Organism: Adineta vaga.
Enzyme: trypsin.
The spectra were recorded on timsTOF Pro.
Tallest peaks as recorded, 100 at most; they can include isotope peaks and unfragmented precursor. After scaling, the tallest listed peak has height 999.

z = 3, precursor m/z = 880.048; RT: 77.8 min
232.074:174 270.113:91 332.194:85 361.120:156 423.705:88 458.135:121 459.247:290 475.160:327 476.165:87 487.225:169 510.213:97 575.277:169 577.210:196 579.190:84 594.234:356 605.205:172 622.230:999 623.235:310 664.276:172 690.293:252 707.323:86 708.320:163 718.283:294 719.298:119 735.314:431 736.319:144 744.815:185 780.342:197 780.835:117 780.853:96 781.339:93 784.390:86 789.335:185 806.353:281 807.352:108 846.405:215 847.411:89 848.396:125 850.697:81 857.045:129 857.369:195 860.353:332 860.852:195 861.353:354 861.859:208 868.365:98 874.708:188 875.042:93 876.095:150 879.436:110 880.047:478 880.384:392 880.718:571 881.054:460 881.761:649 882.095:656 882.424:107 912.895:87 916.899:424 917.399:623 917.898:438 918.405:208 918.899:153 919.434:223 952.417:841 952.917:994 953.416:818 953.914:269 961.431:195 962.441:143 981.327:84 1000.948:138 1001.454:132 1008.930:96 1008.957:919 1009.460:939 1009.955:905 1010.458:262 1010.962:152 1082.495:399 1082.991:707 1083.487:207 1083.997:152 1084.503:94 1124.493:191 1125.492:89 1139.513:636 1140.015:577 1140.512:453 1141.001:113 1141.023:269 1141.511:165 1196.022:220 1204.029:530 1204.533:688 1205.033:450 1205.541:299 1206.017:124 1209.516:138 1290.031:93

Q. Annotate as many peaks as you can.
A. 459.247 (y3 +FHR) | 846.405 (y6 +NC(+57.02)L) | 423.705 (y6 2+) | 961.431 (y7 +D) | 1124.493 (y8 +Y) | 744.815 (y11 2+ +SNY) | 780.342 (y12 2+ +A) | 860.353 (y13 2+ +C(+57.02)) | 916.899 (y14 2+ +L) | 952.417 (y15 2+ +A) | 1008.957 (y16 2+ +L) | 1082.495 (y17 2+ +F) | 1139.513 (y18 2+ +N) | 1204.029 (y19 2+ +E) | 232.074 (b2 +AC(+57.02)) | 361.120 (b3 +E) | 475.160 (b4 +N) | 622.230 (b5 +F) | 735.314 (b6 +L) | 806.353 (b7 +A) | 919.434 (b8 +L) | 458.135 (b4-NH3) | 605.205 (b5-NH3) | 718.283 (b6-NH3) | 594.234 (a5) | 707.323 (a6) | 880.047 (prec 3+) | 476.165 (b4 iso1) | 623.235 (b5 iso1) | 736.319 (b6 iso1) | 807.352 (b7 iso1) | 847.411 (y6 iso1) | 860.852 (y13 2+ iso1) | 861.353 (y13 2+ iso2) | 861.859 (y13 2+ iso3) | 880.384 (prec 3+ iso1) | 880.718 (prec 3+ iso2) | 881.054 (prec 3+ iso3) | 917.399 (y14 2+ iso1) | 917.898 (y14 2+ iso2) | 918.405 (y14 2+ iso3) | 952.917 (y15 2+ iso1) | 953.416 (y15 2+ iso2) | 953.914 (y15 2+ iso3) | 962.441 (y7 iso1) | 1009.460 (y16 2+ iso1) | 1009.955 (y16 2+ iso2) | 1010.458 (y16 2+ iso3) | 1082.991 (y17 2+ iso1) | 1083.487 (y17 2+ iso2) | 1083.997 (y17 2+ iso3) | 1125.492 (y8 iso1) | 1140.015 (y18 2+ iso1) | 1140.512 (y18 2+ iso2) | 1141.023 (y18 2+ iso3) | 1204.533 (y19 2+ iso1) | 1205.033 (y19 2+ iso2) | 1205.541 (y19 2+ iso3)

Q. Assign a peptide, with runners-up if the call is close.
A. AC(+57.02)ENFLALC(+57.02)ASNYYDNC(+57.02)LFHR
Certainty: secure, 99%

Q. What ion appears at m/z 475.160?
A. Ion: b4. m/z: 475.160. Corresponds to the first 4 residues (ACEN), charge 1+.